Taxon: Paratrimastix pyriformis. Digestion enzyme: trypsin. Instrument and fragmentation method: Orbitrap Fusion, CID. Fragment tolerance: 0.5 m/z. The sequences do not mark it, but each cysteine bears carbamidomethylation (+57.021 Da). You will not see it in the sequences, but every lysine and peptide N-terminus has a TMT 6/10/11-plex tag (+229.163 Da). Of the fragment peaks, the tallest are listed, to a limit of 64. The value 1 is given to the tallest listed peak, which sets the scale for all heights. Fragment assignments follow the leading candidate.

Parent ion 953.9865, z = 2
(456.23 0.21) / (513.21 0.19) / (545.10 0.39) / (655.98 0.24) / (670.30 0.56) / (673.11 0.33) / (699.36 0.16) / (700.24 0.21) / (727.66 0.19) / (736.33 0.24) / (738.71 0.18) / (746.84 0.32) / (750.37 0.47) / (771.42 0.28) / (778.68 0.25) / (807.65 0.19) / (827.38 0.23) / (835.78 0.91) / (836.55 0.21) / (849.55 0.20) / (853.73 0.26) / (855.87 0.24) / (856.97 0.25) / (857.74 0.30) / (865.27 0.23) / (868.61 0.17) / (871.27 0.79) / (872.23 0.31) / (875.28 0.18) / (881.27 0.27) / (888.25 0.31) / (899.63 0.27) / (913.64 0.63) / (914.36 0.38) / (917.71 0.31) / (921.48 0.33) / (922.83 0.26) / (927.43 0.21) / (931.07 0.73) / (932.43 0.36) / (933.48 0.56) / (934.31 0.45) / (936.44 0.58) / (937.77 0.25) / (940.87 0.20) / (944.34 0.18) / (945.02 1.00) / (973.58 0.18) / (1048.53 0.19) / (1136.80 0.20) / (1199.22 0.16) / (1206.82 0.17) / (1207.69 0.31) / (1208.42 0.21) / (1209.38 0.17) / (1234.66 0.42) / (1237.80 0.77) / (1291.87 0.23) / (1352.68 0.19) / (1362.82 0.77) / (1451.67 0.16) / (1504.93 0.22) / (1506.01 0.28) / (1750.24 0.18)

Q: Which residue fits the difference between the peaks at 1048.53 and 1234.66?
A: The spacing of 186.13 matches tryptophan (W), whose residue mass is 186.08.

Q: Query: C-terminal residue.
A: Phenylalanine (F).

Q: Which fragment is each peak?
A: prec-H2O++ 945.02; b(15)++ 835.78; b(16)++ 871.27; b(11) 1362.82; b(4) 670.30; b(12)++ 750.37; b(9) 1234.66; y(6) 545.10; y(8) 673.11; b(5) 771.42; b(2) 456.23; b(8) 1048.53; y(14) 1352.68; b(7)-H2O or y(11) 973.58; y(15) 1451.67

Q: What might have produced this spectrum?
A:
#1 IIVDTYGGWGAHGGGAF - 99%

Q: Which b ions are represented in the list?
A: b2, b4, b5, b8, b9, b11, b12, b15 and b16.

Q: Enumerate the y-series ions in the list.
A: y6, y8, y14 and y15.

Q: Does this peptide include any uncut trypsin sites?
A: None.

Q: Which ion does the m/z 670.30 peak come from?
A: That's b(4) at m/z 670.30, in other words the first 4 residues (IIVD), charge 1+.